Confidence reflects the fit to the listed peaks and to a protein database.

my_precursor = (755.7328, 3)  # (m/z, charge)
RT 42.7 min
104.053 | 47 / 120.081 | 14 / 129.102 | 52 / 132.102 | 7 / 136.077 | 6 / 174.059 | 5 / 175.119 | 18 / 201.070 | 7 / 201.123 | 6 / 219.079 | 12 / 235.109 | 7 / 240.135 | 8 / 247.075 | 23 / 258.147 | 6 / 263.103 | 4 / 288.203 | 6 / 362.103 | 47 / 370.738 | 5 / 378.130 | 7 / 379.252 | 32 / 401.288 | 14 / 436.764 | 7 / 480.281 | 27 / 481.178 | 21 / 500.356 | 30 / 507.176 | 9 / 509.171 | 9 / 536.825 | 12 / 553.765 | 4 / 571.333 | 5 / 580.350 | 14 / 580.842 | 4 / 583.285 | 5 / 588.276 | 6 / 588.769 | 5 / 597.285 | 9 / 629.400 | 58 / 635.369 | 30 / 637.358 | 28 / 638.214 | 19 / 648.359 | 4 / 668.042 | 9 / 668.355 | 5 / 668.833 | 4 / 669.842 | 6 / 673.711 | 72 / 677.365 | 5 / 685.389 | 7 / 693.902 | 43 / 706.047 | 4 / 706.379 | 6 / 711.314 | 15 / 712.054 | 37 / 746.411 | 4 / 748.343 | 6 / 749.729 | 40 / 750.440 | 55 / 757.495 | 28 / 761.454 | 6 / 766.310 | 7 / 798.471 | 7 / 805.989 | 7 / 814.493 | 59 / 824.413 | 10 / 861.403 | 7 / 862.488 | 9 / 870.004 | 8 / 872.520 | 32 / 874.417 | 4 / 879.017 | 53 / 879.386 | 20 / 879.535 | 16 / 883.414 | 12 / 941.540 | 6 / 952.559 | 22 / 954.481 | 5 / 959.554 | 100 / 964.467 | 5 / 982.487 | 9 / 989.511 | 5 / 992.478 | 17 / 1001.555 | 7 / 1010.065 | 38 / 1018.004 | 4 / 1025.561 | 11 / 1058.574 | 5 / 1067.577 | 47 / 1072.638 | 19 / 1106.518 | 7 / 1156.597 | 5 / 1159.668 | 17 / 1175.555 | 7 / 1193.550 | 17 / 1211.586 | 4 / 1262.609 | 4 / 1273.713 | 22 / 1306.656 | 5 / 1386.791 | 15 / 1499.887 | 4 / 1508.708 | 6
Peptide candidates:
1. MDDFEKIINSLSDKEVILR, secure
Mods: none
Elemental formula: C99H165N25O33S
Monoisotopic mass: 2264.1722 Da
Precursor error: +1.9 ppm
Protein match: Uncharacterized protein (MMP0373, Q6M098)
Organism: Methanococcus maripaludis
Order not fixed by the main ion series: none
Ion assignments: 959.554 (y8); 673.711 (y17³⁺); 814.493 (y14²⁺); 629.400 (y5); 750.440 (y13²⁺); 879.017 (y15²⁺); 1067.577 (y18²⁺); 362.103 (b3); 104.053 (imm M); 693.902 (y12²⁺); 749.729 (precursor-H2O³⁺); 1010.065 (y17²⁺); 712.054 (y18³⁺); 872.520 (y7); 379.252 (y6²⁺); 500.356 (y4); 635.369 (y16³⁺); 637.358 (y11²⁺); 757.495 (y6); 480.281 (y8²⁺); 247.075 (b2); 1273.713 (y11); 952.559 (y16²⁺); 481.178 (a4); 879.386 (b7); 1072.638 (y9); 638.214 (b5); 175.119 (y1); 1159.668 (y10); 1193.550 (b10); 992.478 (b8); 1386.791 (y12); 120.081 (imm F); 401.288 (y3); 536.825 (y9²⁺); 219.079 (a2); 883.414 (b15²⁺); 597.285 (b10²⁺); 507.176 (internal DDFE); 509.171 (b4); 240.135 (internal EK-H2O); 870.004 (y15-H2O²⁺); 1106.518 (b9); 805.989 (y14-NH3²⁺); 1175.555 (b10-H2O); 378.130 (internal DDF); 436.764 (y7²⁺); 1001.555 (y17-NH3²⁺); 766.310 (b6); 685.389 (y12-NH3²⁺); 235.109 (internal DF-CO); 258.147 (internal EK); 201.123 (internal SL); 941.540 (y8-H2O); 288.203 (y2); 588.276 (b10-H2O²⁺); 1508.708 (b13); 370.738 (y6-NH3²⁺); 1058.574 (y18-H2O²⁺); 571.333 (y10-H2O²⁺); 588.769 (b10-NH3²⁺); 874.417 (b15-H2O²⁺); 1499.887 (y13); 263.103 (internal DF); 553.765 (b9²⁺)
Probably mixed in: ILKESNLPTLMYTLDIVSSK, charge 3, m/z 755.76; its peaks: 648.359 (y6); 798.471 (b7); 862.488 (y8); 1156.597 (y10)

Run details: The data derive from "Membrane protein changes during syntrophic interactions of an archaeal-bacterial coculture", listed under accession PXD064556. Species in the dataset: Nitratidesulfovibrio vulgaris str. Hildenborough and Methanococcus maripaludis S2. Conditions of this sample: treatment: monoculture; material: whole cells; medium: CCMA medium, anaerobic, 37 °C; time: stationary phase. Proteolytic enzyme: trypsin. Peptides were fragmented with HCD and the spectra were recorded on Orbitrap Exploris 480.